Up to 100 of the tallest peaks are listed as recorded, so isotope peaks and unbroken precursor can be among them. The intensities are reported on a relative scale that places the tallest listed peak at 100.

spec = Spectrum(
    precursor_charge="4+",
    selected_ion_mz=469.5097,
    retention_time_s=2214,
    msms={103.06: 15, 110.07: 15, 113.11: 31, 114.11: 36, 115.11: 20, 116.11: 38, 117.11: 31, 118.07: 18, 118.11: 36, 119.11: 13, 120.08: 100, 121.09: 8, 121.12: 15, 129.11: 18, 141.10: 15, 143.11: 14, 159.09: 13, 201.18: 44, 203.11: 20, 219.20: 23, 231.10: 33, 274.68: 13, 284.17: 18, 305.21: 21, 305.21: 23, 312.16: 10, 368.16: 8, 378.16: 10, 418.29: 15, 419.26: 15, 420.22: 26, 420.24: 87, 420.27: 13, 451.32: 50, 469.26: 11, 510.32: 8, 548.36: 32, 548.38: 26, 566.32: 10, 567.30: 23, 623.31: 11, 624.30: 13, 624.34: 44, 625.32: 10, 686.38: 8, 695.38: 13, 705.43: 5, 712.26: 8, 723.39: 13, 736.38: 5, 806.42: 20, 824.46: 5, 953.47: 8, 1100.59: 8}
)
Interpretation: (+304.21)-N(+0.98)FGVTEFINPK(+304.21) [95%]
Mods: an iTRAQ 8-plex tag on the N-terminus, deamidation on N1 and an iTRAQ 8-plex tag on K11
Calculated monoisotopic mass: 1874.0399 Da
Share of listed intensity explained: 46%
Bonds covered: 8 of 10
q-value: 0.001
Order not fixed by the main ion series: F7-N9
Assignments: 451.32 y1, 548.38 y2, 274.68 y2^2, 420.24 b1, 567.30 b2, 624.34 b3, 723.39 b4, 824.46 b5, 953.47 b6, 806.42 b5-H2O, 305.21 tag ion, 113.11 tag reporter, 114.11 tag reporter, 115.11 tag reporter, 116.11 tag reporter, 117.11 tag reporter, 118.11 tag reporter, 119.11 tag reporter, 121.12 tag reporter

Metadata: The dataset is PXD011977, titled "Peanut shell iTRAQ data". Sample organism: Arachis hypogaea. Experimental condition: run type: fraction series; material: shell; extract: high-pH reversed-phase peptide fraction; itraq channels: mixed treatment conditions. Enzyme: trypsin. Instrument of acquisition: TripleTOF 5600.